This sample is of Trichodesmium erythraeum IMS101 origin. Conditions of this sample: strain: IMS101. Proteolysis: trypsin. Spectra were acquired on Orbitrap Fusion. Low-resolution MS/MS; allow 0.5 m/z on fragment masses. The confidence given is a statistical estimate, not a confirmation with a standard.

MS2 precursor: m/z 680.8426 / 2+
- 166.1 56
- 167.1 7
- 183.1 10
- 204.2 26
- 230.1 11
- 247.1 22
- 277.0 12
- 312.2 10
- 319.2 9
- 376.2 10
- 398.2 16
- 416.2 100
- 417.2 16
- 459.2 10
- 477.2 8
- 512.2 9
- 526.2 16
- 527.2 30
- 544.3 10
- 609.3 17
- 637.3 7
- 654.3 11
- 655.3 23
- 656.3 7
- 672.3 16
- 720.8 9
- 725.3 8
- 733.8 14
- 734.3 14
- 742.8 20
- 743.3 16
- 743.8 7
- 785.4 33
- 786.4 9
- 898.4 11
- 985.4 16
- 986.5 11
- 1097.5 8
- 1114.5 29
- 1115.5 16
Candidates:
1. VM[Oxidation]ESLIQQPN[Deamidated]GK (prob. 98%)
Mods: oxidation on M2 and deamidation on N10
Molecular formula: C57H97N15O21S
Precursor error: +0.2 ppm
Cleavages seen: 9 of 11
Taxon: Trichodesmium erythraeum
Precursor neutral mass: 1359.671 Da
Identified fragments:
- 166.1 56 (unassigned)
- 167.1 7 (unassigned)
- 183.1 10 (unassigned)
- 204.2 26 (y_2)
- 230.1 11 (b_2-NH3)
- 247.1 22 (b_2)
- 277.0 12 (unassigned)
- 312.2 10 (unassigned)
- 319.2 9 (y_3)
- 376.2 10 (b_3)
- 398.2 16 (y_4-H2O)
- 416.2 100 (y_4)
- 417.2 16 (y_4 isotope)
- 459.2 10 (unassigned)
- 477.2 8 (unassigned)
- 512.2 9 (unassigned)
- 526.2 16 (y_5-H2O)
- 527.2 30 (y_5-NH3)
- 544.3 10 (y_5)
- 609.3 17 (unassigned)
- 637.3 7 (unassigned)
- 654.3 11 (y_6-H2O)
- 655.3 23 (y_6-NH3)
- 656.3 7 (y_6-NH3 isotope)
- 672.3 16 (y_6)
- 720.8 9 (unassigned)
- 725.3 8 (unassigned)
- 733.8 14 (unassigned)
- 734.3 14 (unassigned)
- 742.8 20 (unassigned)
- 743.3 16 (unassigned)
- 743.8 7 (unassigned)
- 785.4 33 (y_7)
- 786.4 9 (y_7 isotope)
- 898.4 11 (y_8)
- 985.4 16 (y_9)
- 986.5 11 (y_9 isotope)
- 1097.5 8 (y_10-NH3)
- 1114.5 29 (y_10)
- 1115.5 16 (y_10 isotope)